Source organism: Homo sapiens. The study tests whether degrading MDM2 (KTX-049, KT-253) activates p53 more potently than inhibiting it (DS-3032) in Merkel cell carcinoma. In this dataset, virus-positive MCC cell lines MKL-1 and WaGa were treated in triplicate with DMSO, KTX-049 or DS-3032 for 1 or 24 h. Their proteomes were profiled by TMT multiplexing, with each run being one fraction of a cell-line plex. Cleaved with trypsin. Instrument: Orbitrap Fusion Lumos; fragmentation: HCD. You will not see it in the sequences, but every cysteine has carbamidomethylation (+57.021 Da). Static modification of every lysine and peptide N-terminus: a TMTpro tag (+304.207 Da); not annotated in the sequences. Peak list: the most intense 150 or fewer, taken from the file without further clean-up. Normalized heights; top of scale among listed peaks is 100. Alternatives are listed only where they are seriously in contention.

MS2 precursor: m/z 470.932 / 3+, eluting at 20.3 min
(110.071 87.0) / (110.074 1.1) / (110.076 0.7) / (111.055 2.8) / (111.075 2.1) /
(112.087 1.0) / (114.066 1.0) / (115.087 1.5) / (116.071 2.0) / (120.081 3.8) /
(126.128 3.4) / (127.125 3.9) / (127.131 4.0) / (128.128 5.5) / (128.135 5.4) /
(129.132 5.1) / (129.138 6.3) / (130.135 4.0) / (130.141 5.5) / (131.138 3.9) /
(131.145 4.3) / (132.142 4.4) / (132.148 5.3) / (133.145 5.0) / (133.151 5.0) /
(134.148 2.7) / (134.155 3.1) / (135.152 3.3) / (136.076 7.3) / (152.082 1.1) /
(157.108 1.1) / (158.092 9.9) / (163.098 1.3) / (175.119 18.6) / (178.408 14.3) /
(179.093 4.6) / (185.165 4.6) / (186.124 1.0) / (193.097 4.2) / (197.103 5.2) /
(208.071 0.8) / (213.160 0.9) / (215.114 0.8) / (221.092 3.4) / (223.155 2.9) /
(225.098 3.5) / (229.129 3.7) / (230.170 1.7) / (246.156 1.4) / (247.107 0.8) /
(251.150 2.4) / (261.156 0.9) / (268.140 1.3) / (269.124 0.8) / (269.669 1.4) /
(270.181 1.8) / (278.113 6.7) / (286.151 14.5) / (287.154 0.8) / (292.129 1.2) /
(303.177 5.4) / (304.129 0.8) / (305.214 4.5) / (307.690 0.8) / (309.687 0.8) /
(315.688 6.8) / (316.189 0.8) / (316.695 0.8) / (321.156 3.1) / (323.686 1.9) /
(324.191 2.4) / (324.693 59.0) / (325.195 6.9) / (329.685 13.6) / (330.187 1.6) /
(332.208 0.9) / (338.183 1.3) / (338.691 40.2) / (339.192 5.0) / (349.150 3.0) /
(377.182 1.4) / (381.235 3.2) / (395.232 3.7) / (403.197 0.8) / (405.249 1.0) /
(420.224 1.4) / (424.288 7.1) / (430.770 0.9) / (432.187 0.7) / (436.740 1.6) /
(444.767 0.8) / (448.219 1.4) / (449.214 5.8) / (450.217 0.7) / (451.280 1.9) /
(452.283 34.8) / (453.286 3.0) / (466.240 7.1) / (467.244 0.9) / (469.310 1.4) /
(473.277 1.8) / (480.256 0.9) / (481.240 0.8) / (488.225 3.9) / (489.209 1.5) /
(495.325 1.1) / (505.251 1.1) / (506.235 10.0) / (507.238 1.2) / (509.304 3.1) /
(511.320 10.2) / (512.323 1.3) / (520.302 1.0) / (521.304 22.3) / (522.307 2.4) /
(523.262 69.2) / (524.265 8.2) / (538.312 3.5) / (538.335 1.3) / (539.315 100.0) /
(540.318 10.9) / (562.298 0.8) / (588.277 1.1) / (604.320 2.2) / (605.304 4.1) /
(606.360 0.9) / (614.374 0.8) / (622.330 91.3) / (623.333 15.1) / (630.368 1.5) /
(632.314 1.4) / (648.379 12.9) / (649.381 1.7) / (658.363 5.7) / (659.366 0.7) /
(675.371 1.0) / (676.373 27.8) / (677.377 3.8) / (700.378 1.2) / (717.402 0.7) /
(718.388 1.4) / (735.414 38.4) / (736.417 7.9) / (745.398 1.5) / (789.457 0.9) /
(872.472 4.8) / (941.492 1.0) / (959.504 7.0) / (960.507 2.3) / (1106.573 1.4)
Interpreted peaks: y1 = 175.12, y2 = 246.16, y3 = 303.18, y4 = 466.24, y5 = 523.26, y6 = 622.33, y7 = 735.41, y8 = 872.47, y8^2 = 436.74, y9 = 959.50, y9^2 = 480.26, b1 = 452.28, b2 = 539.32, b3 = 676.37, b3^2 = 338.69, b4 = 789.46, b4^2 = 395.23, b5^2 = 444.77, b6^2 = 473.28, y1-H2O = 157.11, y1-NH3 = 158.09, y2-NH3 = 229.13, y3-NH3 = 286.15, y4-NH3 = 449.21, y5-NH3 = 506.24, y6-NH3 = 605.30, y7-NH3 = 718.39, y9-H2O = 941.49, b2-H2O = 521.30, b3-H2O = 658.36, b3-H2O^2 = 329.69, a1 = 424.29, a2 = 511.32, a3 = 648.38, internal-LV-CO = 185.17, internal-GY-CO = 193.10, internal-SH-CO = 197.10, internal-LV = 213.16, internal-GY = 221.09, internal-HL-CO = 223.16, internal-SH = 225.10, internal-HL = 251.15, internal-LVG = 270.18, internal-GYG = 278.11, internal-YGA = 292.13, internal-SHL = 338.18, internal-GYGA = 349.15, internal-VGYG = 377.18, Imm-H = 110.07, Imm-R-NH3 = 112.09, Imm-F = 120.08, Imm-Y = 136.08, intact tag = 305.21, reporter = 126.13, reporter = 127.13, reporter = 127.13, reporter = 128.13, reporter = 128.14, reporter = 129.13, reporter = 129.14, reporter = 130.14, reporter = 130.14, reporter = 131.14, reporter = 131.15, reporter = 132.14, reporter = 132.15, reporter = 133.15, reporter = 133.15, reporter = 134.15, reporter = 134.16, reporter = 135.15, y3-NH3 M+1 = 287.15, b3-H2O^2 M+1 = 330.19, b3^2 M+1 = 339.19, y4-NH3 M+1 = 450.22, b1 M+1 = 453.29, y4 M+1 = 467.24, y5-NH3 M+1 = 507.24, a2 M+1 = 512.32, b2-H2O M+1 = 522.31, y5 M+1 = 524.27, b2 M+1 = 540.32, y6 M+1 = 623.33, a3 M+1 = 649.38, b3-H2O M+1 = 659.37, b3 M+1 = 677.38, y7 M+1 = 736.42, y9 M+1 = 960.51
Proposed peptide: FSHLVGYGAR (0.99)
Intensity explained: 84%
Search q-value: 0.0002
Species: Homo sapiens
Measured neutral mass: 1409.774 Da